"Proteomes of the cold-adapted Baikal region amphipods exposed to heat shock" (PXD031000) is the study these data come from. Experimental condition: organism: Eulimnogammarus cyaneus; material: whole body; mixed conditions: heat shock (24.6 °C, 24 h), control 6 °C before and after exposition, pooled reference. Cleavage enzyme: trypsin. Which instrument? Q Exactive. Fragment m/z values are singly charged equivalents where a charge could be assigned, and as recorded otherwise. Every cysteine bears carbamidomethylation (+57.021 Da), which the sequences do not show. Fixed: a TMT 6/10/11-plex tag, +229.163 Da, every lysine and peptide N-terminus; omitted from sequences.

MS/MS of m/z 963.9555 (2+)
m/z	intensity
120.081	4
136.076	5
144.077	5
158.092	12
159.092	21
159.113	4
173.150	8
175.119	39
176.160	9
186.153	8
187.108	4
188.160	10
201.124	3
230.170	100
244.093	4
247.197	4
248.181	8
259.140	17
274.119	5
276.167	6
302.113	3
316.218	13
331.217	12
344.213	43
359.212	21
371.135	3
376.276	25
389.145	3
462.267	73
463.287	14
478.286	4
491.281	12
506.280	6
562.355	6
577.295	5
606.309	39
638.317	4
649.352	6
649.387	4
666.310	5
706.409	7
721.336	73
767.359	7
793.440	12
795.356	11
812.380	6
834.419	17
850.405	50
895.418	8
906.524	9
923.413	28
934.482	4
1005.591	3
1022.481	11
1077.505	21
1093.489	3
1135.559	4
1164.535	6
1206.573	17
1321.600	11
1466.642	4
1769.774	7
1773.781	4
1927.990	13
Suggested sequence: NFDDIQDSWDSVTR, 99%
Mods: only the fixed ones
Precursor mass error: +0.3 ppm
Intensity explained: 69%
Cleavages seen: 11 of 13
Measured neutral mass: 1925.896 Da
Stretches of unproven order: Q6-D7, S11-V12
Peak labels:
120.081	4	imm F
136.076	5	none
144.077	5	none
158.092	12	y_1-NH3
159.092	21	imm W
159.113	4	SV-CO internal
173.150	8	none
175.119	39	y_1
176.160	9	none
186.153	8	none
187.108	4	SV internal
188.160	10	none
201.124	3	VT internal
230.170	100	cleaved tag
244.093	4	QD internal
247.197	4	none
248.181	8	none
259.140	17	y_2-NH3
274.119	5	SW internal
276.167	6	y_2
302.113	3	WD internal
316.218	13	a_1
331.217	12	none
344.213	43	b_1
359.212	21	none
371.135	3	DSW-H2O internal
376.276	25	none
389.145	3	DSW internal
462.267	73	y_4
463.287	14	a_2
478.286	4	none
491.281	12	b_2
506.280	6	none
562.355	6	none
577.295	5	y_5
606.309	39	b_3
638.317	4	none
649.352	6	none
649.387	4	none
666.310	5	none
706.409	7	none
721.336	73	b_4
767.359	7	none
793.440	12	none
795.356	11	none
812.380	6	none
834.419	17	b_5
850.405	50	y_7
895.418	8	none
906.524	9	none
923.413	28	none
934.482	4	none
1005.591	3	none
1022.481	11	none
1077.505	21	b_7
1093.489	3	y_9
1135.559	4	none
1164.535	6	b_8
1206.573	17	y_10
1321.600	11	y_11
1466.642	4	none
1769.774	7	none
1773.781	4	none
1927.990	13	none